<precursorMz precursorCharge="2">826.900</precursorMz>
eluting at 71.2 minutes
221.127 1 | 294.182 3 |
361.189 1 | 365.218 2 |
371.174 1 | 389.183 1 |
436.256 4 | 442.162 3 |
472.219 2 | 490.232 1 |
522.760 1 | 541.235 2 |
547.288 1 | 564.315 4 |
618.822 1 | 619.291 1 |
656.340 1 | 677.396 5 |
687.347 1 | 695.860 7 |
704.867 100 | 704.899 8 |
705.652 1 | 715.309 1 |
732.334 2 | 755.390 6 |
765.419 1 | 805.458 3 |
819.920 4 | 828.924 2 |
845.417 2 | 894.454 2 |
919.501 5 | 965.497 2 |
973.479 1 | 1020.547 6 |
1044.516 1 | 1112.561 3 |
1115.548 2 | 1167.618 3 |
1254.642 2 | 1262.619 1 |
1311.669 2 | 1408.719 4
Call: YDYVFAEN(deam)GLVAYK (doubtful)
Observed mass: 1651.785 Da
Fragment matches:
  765.42 y7
  894.45 y8
  965.50 y9
  1112.56 y10
  442.16 b3
  541.24 b4

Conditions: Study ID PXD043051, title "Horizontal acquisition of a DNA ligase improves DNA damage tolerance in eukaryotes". organism=Adineta vaga. Sample conditions: material: whole animal soluble protein extract. The protease here was trypsin. Analysis was carried out on timsTOF Pro.